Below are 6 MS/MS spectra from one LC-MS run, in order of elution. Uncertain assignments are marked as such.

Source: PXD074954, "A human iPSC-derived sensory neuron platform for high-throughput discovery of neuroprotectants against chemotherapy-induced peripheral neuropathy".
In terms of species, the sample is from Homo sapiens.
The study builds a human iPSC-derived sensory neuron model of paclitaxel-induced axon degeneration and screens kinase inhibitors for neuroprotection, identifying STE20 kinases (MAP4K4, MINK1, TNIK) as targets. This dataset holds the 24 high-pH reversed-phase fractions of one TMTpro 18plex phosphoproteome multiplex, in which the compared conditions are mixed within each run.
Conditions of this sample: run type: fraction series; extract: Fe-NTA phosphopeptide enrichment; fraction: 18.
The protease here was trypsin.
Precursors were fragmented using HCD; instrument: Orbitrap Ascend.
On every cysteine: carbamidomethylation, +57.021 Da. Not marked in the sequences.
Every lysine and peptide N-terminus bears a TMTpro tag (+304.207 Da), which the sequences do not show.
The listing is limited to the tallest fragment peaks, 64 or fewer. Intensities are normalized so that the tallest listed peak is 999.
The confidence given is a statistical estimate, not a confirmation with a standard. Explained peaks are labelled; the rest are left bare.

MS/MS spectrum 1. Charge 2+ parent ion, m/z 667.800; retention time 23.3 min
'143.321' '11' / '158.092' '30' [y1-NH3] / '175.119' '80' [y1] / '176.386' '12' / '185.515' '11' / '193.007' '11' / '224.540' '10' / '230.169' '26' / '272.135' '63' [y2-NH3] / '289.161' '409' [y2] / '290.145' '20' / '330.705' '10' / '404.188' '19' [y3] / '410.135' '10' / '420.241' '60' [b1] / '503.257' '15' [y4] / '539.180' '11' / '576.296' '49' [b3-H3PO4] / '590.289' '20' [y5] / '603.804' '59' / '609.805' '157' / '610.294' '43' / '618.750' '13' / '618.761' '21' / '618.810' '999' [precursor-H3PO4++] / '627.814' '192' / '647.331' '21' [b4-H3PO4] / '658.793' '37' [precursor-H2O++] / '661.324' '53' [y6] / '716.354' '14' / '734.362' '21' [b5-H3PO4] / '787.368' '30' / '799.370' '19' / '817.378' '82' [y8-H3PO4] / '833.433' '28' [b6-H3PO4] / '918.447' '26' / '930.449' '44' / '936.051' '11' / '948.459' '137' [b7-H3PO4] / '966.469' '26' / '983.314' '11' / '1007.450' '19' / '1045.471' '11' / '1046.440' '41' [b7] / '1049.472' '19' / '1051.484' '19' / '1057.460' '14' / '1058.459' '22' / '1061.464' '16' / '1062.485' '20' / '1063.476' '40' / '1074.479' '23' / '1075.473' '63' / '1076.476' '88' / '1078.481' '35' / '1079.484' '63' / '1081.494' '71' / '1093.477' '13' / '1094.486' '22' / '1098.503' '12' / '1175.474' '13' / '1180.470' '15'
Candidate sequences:
  DSS[+79.9663]ASVDNR (prob. 0.65)
  DS[+79.9663]SASVDNR (prob. 0.30)
Positional isomers that this scan does not fully resolve.

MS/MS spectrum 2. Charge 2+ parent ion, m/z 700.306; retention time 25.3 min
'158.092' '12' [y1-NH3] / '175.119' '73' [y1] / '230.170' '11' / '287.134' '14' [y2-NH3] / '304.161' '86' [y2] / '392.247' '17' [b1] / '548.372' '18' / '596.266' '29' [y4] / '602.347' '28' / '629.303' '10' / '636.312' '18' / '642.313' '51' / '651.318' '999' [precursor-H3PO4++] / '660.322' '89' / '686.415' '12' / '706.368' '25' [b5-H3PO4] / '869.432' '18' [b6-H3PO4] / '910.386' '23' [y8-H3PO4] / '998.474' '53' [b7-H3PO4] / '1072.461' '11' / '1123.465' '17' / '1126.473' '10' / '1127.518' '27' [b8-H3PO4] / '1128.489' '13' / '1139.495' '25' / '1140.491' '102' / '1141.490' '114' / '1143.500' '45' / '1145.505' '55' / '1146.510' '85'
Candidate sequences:
  SSTGS[+79.9663]YEER (prob. 0.40)
  SS[+79.9663]TGSYEER (prob. 0.35)
  SST[+79.9663]GSYEER (prob. 0.20)
Positional isomers that this scan does not fully resolve.

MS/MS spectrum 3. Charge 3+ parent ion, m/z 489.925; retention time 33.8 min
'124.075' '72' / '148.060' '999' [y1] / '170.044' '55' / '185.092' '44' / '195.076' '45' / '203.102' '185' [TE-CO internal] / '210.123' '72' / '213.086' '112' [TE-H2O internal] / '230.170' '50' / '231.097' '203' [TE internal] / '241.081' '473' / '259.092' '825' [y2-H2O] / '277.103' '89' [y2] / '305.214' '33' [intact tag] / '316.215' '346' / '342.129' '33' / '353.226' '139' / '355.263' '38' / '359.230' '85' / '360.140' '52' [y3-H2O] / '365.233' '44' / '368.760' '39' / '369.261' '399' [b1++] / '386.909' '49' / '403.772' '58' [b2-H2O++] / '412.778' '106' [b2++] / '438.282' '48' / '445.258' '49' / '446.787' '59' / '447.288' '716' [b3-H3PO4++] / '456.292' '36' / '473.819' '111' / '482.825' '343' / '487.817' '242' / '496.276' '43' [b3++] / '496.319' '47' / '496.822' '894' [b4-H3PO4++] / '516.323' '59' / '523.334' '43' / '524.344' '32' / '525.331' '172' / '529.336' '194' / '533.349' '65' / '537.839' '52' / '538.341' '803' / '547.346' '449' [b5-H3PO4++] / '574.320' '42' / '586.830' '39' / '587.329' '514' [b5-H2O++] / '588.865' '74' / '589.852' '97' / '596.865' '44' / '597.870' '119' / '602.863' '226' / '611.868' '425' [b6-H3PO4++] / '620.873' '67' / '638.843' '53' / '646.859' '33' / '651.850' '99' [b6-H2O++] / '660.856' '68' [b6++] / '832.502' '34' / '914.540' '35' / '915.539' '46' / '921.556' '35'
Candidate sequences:
  KSS[+79.9663]VTEE (prob. 0.70)
  KS[+79.9663]SVTEE (prob. 0.25)
Positional isomers that this scan does not fully resolve.

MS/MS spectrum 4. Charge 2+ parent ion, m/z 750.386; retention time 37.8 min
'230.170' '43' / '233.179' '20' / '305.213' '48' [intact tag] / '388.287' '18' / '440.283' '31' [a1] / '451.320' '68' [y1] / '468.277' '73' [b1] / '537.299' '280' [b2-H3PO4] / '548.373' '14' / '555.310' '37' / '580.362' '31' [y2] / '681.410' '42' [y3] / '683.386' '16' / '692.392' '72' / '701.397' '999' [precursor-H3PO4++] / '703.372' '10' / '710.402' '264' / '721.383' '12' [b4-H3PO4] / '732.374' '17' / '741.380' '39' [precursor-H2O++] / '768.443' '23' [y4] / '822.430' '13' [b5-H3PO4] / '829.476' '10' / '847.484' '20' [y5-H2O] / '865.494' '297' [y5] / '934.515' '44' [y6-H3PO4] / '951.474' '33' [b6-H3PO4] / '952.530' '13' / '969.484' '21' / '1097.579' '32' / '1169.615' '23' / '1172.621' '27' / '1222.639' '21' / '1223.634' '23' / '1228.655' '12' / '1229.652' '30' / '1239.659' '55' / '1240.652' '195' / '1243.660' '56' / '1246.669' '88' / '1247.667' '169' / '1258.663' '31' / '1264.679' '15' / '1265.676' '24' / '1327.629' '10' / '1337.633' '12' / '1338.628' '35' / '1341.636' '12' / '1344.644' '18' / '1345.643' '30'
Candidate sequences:
  YS[+79.9663]PSTEK (prob. 0.99)
Bonds covered: 6 of 6

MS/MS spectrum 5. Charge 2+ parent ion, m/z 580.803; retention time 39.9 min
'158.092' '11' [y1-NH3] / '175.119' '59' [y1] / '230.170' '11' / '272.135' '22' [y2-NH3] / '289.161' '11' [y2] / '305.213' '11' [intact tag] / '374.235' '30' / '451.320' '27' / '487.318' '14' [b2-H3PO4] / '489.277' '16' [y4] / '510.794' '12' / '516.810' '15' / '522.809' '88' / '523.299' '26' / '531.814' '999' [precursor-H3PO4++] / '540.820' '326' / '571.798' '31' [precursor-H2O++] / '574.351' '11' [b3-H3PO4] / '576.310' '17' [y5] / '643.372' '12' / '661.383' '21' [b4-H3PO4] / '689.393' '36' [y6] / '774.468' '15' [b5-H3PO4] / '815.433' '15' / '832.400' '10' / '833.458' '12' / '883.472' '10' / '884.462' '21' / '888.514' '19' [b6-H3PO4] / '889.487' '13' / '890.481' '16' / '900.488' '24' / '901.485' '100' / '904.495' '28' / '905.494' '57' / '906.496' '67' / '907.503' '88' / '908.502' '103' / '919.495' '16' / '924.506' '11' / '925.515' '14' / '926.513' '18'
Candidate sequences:
  S[+79.9663]LSSLNR (prob. 0.99)
Bonds covered: 5 of 6

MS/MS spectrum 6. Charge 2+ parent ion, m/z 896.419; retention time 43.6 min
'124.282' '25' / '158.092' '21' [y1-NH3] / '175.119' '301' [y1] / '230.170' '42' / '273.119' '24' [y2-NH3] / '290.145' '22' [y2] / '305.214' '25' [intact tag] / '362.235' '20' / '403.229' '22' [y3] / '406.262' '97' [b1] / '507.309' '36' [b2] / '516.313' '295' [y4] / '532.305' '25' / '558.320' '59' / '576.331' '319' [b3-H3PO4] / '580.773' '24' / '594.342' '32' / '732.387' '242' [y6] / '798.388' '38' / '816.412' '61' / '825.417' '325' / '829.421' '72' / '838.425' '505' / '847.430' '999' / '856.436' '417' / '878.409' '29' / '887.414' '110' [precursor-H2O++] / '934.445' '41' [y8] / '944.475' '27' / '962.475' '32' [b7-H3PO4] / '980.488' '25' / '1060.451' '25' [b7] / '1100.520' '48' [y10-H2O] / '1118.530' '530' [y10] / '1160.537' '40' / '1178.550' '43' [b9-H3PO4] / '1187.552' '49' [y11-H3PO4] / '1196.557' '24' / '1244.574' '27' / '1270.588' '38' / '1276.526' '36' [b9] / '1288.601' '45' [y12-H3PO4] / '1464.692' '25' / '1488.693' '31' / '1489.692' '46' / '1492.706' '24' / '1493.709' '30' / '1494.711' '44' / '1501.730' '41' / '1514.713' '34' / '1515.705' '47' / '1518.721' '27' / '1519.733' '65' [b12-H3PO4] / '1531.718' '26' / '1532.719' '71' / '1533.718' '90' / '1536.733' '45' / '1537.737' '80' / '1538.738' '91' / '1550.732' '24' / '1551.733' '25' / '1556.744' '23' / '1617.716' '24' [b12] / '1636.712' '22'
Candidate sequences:
  TTS[+79.9663]PSSDTDLLDR (prob. 0.95)
  TTSPS[+79.9663]SDTDLLDR (prob. 0.05)
Positional isomers that this scan does not fully resolve.
Bonds covered: 9 of 12